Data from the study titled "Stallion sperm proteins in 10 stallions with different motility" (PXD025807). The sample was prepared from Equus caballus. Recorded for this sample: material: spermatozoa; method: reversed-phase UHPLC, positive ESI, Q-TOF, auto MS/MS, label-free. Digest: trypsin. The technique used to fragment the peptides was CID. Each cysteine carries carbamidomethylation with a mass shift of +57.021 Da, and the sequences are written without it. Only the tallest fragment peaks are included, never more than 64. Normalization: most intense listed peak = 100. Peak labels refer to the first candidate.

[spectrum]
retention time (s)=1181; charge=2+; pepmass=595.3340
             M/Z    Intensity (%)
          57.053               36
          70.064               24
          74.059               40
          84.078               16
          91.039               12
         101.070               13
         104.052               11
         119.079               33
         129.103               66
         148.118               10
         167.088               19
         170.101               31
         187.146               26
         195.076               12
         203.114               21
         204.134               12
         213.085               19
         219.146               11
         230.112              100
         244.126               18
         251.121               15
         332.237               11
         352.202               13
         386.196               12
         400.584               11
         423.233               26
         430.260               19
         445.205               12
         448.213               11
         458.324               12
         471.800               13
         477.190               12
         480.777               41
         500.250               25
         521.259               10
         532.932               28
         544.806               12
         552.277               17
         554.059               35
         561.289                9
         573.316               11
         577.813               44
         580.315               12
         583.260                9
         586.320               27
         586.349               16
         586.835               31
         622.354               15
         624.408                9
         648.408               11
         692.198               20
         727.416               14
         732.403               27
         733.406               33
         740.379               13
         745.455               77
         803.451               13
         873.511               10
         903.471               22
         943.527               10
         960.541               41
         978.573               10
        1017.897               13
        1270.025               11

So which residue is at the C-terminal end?
It is lysine (K).

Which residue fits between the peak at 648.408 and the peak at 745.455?
Taking the difference yields 97.047, in agreement with proline (P), residue mass 97.053.

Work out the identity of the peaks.
648.408 y6 | 745.455 y7 +P | 873.511 y8 +Q | 960.541 y9 +S | 480.777 y9^2 | 544.806 y10^2 +Q | 230.112 b2 +TQ | 445.205 b4 +SQ | 129.103 y1-H2O | 943.527 y9-NH3 | 213.085 b2-NH3 | 74.059 a1 | 586.320 prec-H2O^2 | 70.064 Imm-P | 101.070 Imm-Q

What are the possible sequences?
TQSQPLLAGFK, 90%

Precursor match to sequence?
Referenced to the computed m/z of 595.3324, the error is +2.7 ppm.

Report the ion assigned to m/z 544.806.
Peak at m/z 544.806, assigned y10^2: the last 10 residues (QSQPLLAGFK), charge 2+.